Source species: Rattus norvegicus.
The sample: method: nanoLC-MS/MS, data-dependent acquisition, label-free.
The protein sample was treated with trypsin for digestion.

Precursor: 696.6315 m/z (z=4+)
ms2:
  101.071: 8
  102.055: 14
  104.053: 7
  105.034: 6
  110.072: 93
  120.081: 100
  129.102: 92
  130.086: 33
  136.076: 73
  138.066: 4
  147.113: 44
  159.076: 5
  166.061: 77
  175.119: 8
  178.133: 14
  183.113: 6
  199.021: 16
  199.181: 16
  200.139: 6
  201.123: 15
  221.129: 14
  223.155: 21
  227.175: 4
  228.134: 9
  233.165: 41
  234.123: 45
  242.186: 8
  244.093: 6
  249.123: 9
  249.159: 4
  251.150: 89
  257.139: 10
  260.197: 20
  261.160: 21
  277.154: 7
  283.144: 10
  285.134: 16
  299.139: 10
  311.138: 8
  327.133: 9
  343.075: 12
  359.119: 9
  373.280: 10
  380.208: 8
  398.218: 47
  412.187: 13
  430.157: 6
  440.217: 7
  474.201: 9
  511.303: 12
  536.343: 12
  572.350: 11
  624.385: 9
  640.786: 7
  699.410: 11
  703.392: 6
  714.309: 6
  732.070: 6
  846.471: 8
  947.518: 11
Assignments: 147.113 (y1+ +K) | 260.197 (y2+ +I) | 373.280 (y3+ +L) | 536.343 (y4+ +Y) | 699.410 (y5+ +Y) | 846.471 (y6+ +F) | 947.518 (y7+ +T) | 251.150 (b2+ +IH) | 398.218 (b3+ +F) | 511.303 (b4+ +L) | 624.385 (b5+ +L) | 129.102 (y1-H2O+) | 130.086 (y1-NH3+) | 242.186 (y2-H2O+) | 380.208 (b3-H2O+) | 223.155 (a2+) | 199.181 (int LL-CO) | 200.139 (int AK) | 221.129 (int TF-CO) | 227.175 (int LL) | 228.134 (int LN) | 233.165 (int FL-CO) | 244.093 (int NE) | 249.123 (int TF) | 249.159 (int YL-CO) | 257.139 (int HF-CO) | 261.160 (int FL) | 277.154 (int YL) | 283.144 (int FY-CO) | 285.134 (int HF) | 299.139 (int YY-CO) | 311.138 (int FY) | 327.133 (int YY) | 359.119 (int NED) | 412.187 (int TFY) | 430.157 (int NEDA) | 440.217 (int YYL) | 474.201 (int FYY) | 102.055 (immonium E) | 110.072 (immonium H) | 120.081 (immonium F) | 136.076 (immonium Y)
Possible identities:
#1 IHFLLNEDALKDAKDLTFYYLIK - almost certain, 99%
Calculated mass: 2782.4946 Da | Precursor error: +0.8 ppm | Share of listed intensity explained: 79% | Observed mass: 2782.497 Da